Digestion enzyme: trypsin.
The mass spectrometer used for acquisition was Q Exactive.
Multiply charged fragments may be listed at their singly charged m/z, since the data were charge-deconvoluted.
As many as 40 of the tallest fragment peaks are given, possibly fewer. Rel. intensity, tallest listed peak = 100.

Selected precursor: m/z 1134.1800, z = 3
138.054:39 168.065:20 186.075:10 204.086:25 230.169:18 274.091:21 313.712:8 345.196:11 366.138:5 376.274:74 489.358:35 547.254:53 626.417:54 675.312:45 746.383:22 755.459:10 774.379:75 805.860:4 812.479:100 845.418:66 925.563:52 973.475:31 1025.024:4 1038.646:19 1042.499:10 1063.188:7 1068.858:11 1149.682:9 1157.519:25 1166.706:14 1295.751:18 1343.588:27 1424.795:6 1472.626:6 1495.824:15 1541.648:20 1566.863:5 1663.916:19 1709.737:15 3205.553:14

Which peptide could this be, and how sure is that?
{"[+229.1629]-DSDQVAQS[+79.9663]DGEES[+79.9663]PAAEEQLLGEHIK[+229.1629]": 0.99}

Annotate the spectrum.
230.169 is cleaved tag, 313.712 is y3++, 345.196 is b1+, 376.274 is y1+, 489.358 is y2+, 547.254 is b3+, 626.417 is y3+, 675.312 is b4+, 746.383 is a5+, 755.459 is y4+, 774.379 is b5+, 812.479 is y5+, 845.418 is b6+, 925.563 is y6+, 973.475 is b7+, 1038.646 is y7+, 1042.499 is b8-H3PO4+, 1149.682 is y8-NH3+, 1157.519 is b9-H3PO4+, 1166.706 is y8+, 1295.751 is y9+, 1343.588 is b11-H3PO4+, 1424.795 is y10+, 1472.626 is b12-H3PO4+, 1495.824 is y11+, 1566.863 is y12+, 1663.916 is y13+